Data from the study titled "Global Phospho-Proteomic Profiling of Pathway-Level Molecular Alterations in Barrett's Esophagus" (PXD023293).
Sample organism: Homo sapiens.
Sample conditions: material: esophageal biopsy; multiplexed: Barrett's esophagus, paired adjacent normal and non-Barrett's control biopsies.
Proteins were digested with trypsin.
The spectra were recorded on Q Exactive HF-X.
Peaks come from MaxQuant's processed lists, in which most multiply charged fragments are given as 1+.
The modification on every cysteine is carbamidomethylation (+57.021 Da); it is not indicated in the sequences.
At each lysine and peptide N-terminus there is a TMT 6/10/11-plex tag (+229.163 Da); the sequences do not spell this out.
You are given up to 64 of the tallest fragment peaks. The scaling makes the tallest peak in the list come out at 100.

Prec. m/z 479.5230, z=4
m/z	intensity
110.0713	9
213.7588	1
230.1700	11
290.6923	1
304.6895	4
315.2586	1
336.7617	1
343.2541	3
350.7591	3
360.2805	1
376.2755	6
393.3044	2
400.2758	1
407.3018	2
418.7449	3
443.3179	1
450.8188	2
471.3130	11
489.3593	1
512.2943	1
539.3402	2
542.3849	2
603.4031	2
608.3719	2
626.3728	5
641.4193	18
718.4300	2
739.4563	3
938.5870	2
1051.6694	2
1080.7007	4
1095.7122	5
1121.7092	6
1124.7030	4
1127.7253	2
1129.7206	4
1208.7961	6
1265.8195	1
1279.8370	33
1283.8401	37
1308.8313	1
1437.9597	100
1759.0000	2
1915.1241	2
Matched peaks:
- 110.0713: Imm-H
- 230.1700: tag ion
- 315.2586: a1
- 343.2541: b1
- 443.3179: a2
- 471.3130: b2
- 512.2943: y4
Match: LQPTAGLQDLHIHSR - 60%; alternatively LQHGSTETASPSIK via the M+1 peak - 10%
Another sequence also explains some of the peaks.
Observed mass: 1914.063 Da